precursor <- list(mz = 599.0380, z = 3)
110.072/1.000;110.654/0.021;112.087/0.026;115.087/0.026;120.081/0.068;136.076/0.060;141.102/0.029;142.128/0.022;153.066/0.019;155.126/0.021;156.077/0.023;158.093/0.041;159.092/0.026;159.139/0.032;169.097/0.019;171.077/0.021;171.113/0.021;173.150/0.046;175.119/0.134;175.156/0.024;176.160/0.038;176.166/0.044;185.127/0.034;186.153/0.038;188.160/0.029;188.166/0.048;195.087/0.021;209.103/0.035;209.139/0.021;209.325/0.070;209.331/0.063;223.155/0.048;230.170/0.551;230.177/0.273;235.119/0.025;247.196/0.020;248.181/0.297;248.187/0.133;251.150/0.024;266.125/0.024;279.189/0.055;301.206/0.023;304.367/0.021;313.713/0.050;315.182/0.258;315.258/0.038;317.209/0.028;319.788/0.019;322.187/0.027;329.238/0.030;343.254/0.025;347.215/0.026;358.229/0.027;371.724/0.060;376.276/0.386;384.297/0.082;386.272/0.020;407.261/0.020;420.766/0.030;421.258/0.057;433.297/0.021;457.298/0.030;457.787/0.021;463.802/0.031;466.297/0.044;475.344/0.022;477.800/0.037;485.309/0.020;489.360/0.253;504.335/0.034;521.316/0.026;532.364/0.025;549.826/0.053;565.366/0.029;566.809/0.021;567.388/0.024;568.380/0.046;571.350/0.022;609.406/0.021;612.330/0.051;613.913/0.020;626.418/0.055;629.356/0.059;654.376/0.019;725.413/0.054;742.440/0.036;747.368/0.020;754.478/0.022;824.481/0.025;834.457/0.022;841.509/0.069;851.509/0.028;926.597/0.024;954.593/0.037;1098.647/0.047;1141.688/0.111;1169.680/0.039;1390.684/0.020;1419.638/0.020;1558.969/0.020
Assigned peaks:
y1	376.276
y2	489.360
y3	626.418
y3²⁺	313.713
y5	754.478
b1	386.272
b3	629.356
b3²⁺	315.182
b4	742.440
b4²⁺	371.724
b5	841.509
b5²⁺	421.258
b6	954.593
b6²⁺	477.800
b7²⁺	521.316
b8	1098.647
b8²⁺	549.826
b9	1169.680
b3-NH3	612.330
b4-NH3	725.413
b5-NH3	824.481
a6	926.597
a9	1141.688
internal AH	209.103
internal HI-CO	223.155
internal HI	251.150
internal GAH	266.125
internal AHI	322.187
imm H	110.072
imm R-NH3	112.087
intact tag	230.170
Likeliest peptide: [TMT6plex]-RQDIVLSGAHIK[TMT6plex] [99%]
PTMs: a TMT 6/10/11-plex tag on the N-terminus and a TMT 6/10/11-plex tag on K12; Molecular formula: C74[13C]8H141N21[15N]2O21; Error: +2.2 ppm; Matched intensity: 56%; Backbone bonds with an ion: 10 of 11; Protein match: Kinesin-like protein KIF1B (KIF1B, O60333); Location: 566-577; Order taken from the database: Q2-D3

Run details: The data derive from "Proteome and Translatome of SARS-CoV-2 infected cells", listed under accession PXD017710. Organism(s): Homo sapiens. Recorded for this sample: run type: fraction series; material: cells; fraction: 8. enzyme=trypsin. Instrument: Q Exactive HF (fragmentation by HCD).